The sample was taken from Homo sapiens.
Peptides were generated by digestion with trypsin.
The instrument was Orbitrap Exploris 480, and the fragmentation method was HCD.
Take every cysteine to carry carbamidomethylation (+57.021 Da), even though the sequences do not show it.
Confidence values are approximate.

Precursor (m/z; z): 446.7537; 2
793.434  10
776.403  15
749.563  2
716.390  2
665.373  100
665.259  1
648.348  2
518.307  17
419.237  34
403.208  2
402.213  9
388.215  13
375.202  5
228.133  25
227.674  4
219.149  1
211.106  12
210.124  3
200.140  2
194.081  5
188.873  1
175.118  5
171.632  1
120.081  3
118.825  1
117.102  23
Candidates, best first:
1. VQFVPFR (confidence 0.99)
Mods: none | Monoisotopic mass: 891.4967 Da | Bonds covered: 5 of 6 | Precursor neutral mass: 891.493 Da | Cleavage: one end was not made by the enzyme | Stretches of unproven order: P5-F6
Fragment ions: y5 at 665.37, y3 at 419.24, b2 at 228.13, y4 at 518.31, y6-NH3 at 776.40, b2-NH3 at 211.11, y6 at 793.43, y3-NH3 at 402.21, y1 at 175.12, b3 at 375.20, b2-H2O at 210.12, imm. F at 120.08, y5-NH3 at 648.35, a2 at 200.14